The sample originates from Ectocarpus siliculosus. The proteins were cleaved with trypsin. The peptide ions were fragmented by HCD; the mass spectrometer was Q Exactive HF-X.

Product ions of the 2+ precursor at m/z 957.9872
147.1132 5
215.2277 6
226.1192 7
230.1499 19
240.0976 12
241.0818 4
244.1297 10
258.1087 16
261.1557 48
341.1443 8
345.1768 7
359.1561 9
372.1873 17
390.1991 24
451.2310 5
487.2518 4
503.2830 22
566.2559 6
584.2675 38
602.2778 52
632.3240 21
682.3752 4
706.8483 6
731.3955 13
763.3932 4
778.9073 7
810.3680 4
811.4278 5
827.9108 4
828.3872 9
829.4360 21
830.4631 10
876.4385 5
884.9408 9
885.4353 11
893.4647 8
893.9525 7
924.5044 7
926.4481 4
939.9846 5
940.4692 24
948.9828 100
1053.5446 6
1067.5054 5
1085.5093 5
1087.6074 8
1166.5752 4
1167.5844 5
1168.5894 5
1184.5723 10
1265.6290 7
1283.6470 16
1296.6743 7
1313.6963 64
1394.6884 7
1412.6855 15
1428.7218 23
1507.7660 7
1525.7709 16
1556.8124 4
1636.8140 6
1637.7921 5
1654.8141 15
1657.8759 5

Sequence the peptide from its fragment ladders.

The neutral mass is 1913.960 Da for the 2+ precursor at m/z 957.9872.

y ions, from the C-terminus, starting at water plus a proton (19.018):
y1 147.1132: +128.0954 = K
y2 261.1557: +114.0425 = N
y3 390.1991: +129.0434 = E
y4 503.2830: +113.0839 = L/I
y5 632.3240: +129.0410 = E
y6 731.3955: +99.0715 = V
y7 830.4631: +99.0676 = V
y9 1087.6074: +257.1443 = tentatively E + K, or R + T, order unknown
y11 1313.6963: +226.0889 = tentatively E + P, order unknown
y12 1428.7218: +115.0255 = D
y13 1556.8124: +128.0906 = K
y14 1657.8759: +101.0635 = T
Final y -> MH+: 257.09 = tentatively C(+57.02) + P, or E + Q, order unknown

Starting from a proton (1.007), the b series reads from the N-terminus:
b2 258.1087: +257.1014 = tentatively A + W, or C(+57.02) + P, or E + Q, order unknown
b3 359.1561: +101.0474 = T
b4 487.2518: +128.0957 = K
b5 602.2778: +115.0260 = D
b? 1085.5093: +483.2315 = a stretch that the mass alone does not identify
b? 1184.5723: +99.0630 = V
b? 1283.6470: +99.0747 = V
b? 1412.6855: +129.0385 = E
b? 1525.7709: +113.0854 = L/I
b? 1654.8141: +129.0432 = E
From the last b ion to the whole peptide (MH+ - H2O): 242.14 = tentatively E + L/I, or K + N, order unknown

That gives [257.1014]TKD[226.0889][257.1443]VVELENK; these steps do not settle the rest. Each L may be isoleucine.

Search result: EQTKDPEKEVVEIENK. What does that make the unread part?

- EQ: calculated 257.101, observed 257.1014
- PE: calculated 226.095, observed 226.0889
- KE: calculated 257.138, observed 257.1443
The peptide's calculated mass is 1913.958 Da.

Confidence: very strong, 99%
Identified fragments: y1+ at 147.1132 | y2+ at 261.1557 | y3+ at 390.1991 | y4+ at 503.2830 | y5+ at 632.3240 | y6+ at 731.3955 | y7+ at 830.4631 | y9+ at 1087.6074 | y11+ at 1313.6963 | y12+ at 1428.7218 | y13+ at 1556.8124 | y13++ at 778.9073 | y14+ at 1657.8759 | y14++ at 829.4360 | y15++ at 893.4647 | b2+ at 258.1087 | b3+ at 359.1561 | b4+ at 487.2518 | b5+ at 602.2778 | b9+ at 1085.5093 | b10+ at 1184.5723 | b11+ at 1283.6470 | b12+ at 1412.6855 | b12++ at 706.8483 | b13+ at 1525.7709 | b13++ at 763.3932 | b14+ at 1654.8141 | b14++ at 827.9108 | b15++ at 884.9408 | y2-NH3+ at 244.1297 | y3-H2O+ at 372.1873 | y11-NH3+ at 1296.6743 | b2-H2O+ at 240.0976 | b2-NH3+ at 241.0818 | b3-H2O+ at 341.1443 | b5-H2O+ at 584.2675 | b7-H2O+ at 810.3680 | b9-H2O+ at 1067.5054 | b10-H2O+ at 1166.5752 | b11-H2O+ at 1265.6290 | b12-H2O+ at 1394.6884 | b13-H2O+ at 1507.7660 | b14-H2O+ at 1636.8140 | b14-NH3+ at 1637.7921 | parent-H2O++ at 948.9828 | int TK at 230.1499 | int TKD at 345.1768 | int PEKEVV at 682.3752 | b15++ M+1 at 885.4353 | b10-H2O+ M+1 at 1167.5844 | b10-H2O+ M+2 at 1168.5894